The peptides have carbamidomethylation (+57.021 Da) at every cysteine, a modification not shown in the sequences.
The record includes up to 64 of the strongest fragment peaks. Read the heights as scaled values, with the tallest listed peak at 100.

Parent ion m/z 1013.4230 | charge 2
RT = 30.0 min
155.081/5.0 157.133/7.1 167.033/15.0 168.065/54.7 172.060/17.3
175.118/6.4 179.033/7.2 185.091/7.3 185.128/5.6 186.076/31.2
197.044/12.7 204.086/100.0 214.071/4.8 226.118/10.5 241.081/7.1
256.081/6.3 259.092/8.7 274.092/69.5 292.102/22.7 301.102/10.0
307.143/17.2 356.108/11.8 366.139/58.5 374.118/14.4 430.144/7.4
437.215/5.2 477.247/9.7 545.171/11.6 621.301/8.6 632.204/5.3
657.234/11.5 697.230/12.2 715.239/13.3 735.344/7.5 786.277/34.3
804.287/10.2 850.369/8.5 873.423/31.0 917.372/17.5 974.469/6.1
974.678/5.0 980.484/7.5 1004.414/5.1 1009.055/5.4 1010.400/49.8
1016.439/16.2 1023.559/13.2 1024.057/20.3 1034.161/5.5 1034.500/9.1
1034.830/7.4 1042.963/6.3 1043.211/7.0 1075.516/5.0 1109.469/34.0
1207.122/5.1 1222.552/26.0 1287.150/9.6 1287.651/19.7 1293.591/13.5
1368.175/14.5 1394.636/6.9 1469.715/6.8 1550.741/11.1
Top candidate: (ac)-EEEDSTALVCDNGSGLCK
Confidence: near certain, 99%
Theoretical neutral mass: 2024.8303 Da
Precursor mass error: +0.6 ppm
Explained intensity: 35%
Bonds covered: 14 of 17
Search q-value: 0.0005
Measured neutral mass: 2024.831 Da
Residues the ladder does not order: G13-S14, G15-L16, C17-K18
Labelled peaks:
155.081/5.0 [n/a] 157.133/7.1 [n/a] 167.033/15.0 [n/a] 168.065/54.7 [n/a] 172.060/17.3 [b1+]
175.118/6.4 [n/a] 179.033/7.2 [n/a] 185.091/7.3 [n/a] 185.128/5.6 [n/a] 186.076/31.2 [n/a]
197.044/12.7 [n/a] 204.086/100.0 [n/a] 214.071/4.8 [n/a] 226.118/10.5 [n/a] 241.081/7.1 [n/a]
256.081/6.3 [n/a] 259.092/8.7 [n/a] 274.092/69.5 [n/a] 292.102/22.7 [n/a] 301.102/10.0 [b2+]
307.143/17.2 [y2+] 356.108/11.8 [int(EED-H2O)] 366.139/58.5 [n/a] 374.118/14.4 [int(EED)] 430.144/7.4 [b3+]
437.215/5.2 [n/a] 477.247/9.7 [y4+] 545.171/11.6 [b4+] 621.301/8.6 [y6+] 632.204/5.3 [b5+]
657.234/11.5 [n/a] 697.230/12.2 [n/a] 715.239/13.3 [b6-H2O+] 735.344/7.5 [y7+] 786.277/34.3 [b7-H2O+]
804.287/10.2 [b7+] 850.369/8.5 [y8+] 873.423/31.0 [n/a] 917.372/17.5 [b8+] 974.469/6.1 [n/a]
974.678/5.0 [n/a] 980.484/7.5 [n/a] 1004.414/5.1 [precursor-H2O++] 1009.055/5.4 [n/a] 1010.400/49.8 [y9+]
1016.439/16.2 [b9+] 1023.559/13.2 [n/a] 1024.057/20.3 [n/a] 1034.161/5.5 [n/a] 1034.500/9.1 [n/a]
1034.830/7.4 [n/a] 1042.963/6.3 [n/a] 1043.211/7.0 [n/a] 1075.516/5.0 [n/a] 1109.469/34.0 [y10+]
1207.122/5.1 [n/a] 1222.552/26.0 [y11+] 1287.150/9.6 [n/a] 1287.651/19.7 [n/a] 1293.591/13.5 [y12+]
1368.175/14.5 [n/a] 1394.636/6.9 [y13+] 1469.715/6.8 [n/a] 1550.741/11.1 [n/a]

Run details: Proteins were subjected to digestion with trypsin. Fragmentation technique: HCD.